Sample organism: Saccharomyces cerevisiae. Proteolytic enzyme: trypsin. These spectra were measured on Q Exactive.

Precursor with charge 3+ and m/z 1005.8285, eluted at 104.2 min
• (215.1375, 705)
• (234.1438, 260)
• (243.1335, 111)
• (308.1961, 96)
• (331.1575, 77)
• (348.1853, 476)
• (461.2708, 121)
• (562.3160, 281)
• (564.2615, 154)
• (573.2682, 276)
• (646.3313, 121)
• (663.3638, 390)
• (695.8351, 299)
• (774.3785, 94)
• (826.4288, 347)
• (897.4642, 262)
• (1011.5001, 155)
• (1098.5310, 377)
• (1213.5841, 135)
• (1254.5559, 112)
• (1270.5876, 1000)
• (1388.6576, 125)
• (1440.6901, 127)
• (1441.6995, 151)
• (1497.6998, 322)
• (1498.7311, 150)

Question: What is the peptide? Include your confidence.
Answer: ELPPINSHQTNSSLGGIGDSNAYTTINSK
Est. probability: 99%

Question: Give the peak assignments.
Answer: 215.1375 (a2), 234.1438 (y2), 243.1335 (b2), 308.1961 (int LPP), 331.1575 (y3-17), 348.1853 (y3), 461.2708 (y4), 562.3160 (y5), 646.3313 (y6-17), 663.3638 (y6), 826.4288 (y7), 897.4642 (y8), 1011.5001 (y9), 1098.5310 (y10), 1270.5876 (y12), 1388.6576 (b13-17), 1440.6901 (y14), 1441.6995 (y14 iso1), 1497.6998 (y15)

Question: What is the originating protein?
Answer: Transposon Ty1-ER1 Gag-Pol polyprotein (TY1B-ER1, Q03612), residues 1150 to 1178; number of other genes with the same peptide: 14.

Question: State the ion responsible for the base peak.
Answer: That's y12 at m/z 1270.5876, in other words the last 12 residues (GDSNAYTTINSK), charge 1+.

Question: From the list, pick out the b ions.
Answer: b2.

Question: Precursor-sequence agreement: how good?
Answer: The mass error is +1.8 ppm, as the calculated m/z is 1005.8267.